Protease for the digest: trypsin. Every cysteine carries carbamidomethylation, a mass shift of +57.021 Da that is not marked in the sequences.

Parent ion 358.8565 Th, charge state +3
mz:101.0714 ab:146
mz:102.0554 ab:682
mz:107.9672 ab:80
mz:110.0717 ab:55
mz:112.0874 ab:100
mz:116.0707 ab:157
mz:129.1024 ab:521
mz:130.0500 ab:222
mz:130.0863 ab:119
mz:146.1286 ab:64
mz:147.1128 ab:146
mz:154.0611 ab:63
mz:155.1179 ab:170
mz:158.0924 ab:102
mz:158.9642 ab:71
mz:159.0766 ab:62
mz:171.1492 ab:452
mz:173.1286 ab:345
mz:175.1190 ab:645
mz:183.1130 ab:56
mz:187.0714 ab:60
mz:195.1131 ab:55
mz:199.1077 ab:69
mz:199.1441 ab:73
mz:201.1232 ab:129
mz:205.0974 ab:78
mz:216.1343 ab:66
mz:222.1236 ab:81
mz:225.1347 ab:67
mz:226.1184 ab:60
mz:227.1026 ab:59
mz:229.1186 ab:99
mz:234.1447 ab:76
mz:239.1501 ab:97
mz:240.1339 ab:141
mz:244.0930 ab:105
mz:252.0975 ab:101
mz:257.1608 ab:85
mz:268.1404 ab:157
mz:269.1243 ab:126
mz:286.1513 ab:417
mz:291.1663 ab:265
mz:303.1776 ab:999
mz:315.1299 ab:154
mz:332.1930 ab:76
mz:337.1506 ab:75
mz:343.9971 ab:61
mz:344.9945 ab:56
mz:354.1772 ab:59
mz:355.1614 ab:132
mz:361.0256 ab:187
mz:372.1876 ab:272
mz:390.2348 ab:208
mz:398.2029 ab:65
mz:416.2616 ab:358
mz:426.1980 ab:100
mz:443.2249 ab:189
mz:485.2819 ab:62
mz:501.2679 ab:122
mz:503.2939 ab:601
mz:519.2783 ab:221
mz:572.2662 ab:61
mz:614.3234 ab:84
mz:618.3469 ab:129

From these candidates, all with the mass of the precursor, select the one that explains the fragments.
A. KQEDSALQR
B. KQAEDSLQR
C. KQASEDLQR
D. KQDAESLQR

(D)
Tally of matched b and y ions: 4 for A, 6 for B, 4 for C and 8 for D.

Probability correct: 0.99
Ion assignments:
175.1190 y1 +R
303.1776 y2 +Q
416.2616 y3 +L
503.2939 y4 +S
257.1608 b2 +KQ
372.1876 b3 +D
443.2249 b4 +A
572.2662 b5 +E
158.0924 y1-NH3
286.1513 y2-NH3
485.2819 y4-H2O
614.3234 y5-H2O
239.1501 b2-H2O
240.1339 b2-NH3
354.1772 b3-H2O
355.1614 b3-NH3
426.1980 b4-NH3
159.0766 internal DA-CO
173.1286 internal SL-CO
183.1130 internal SL-H2O
187.0714 internal DA
201.1232 internal SL
244.0930 internal QD
315.1299 internal QDA
101.0714 imm(Q)
102.0554 imm(E)
112.0874 imm(R-NH3)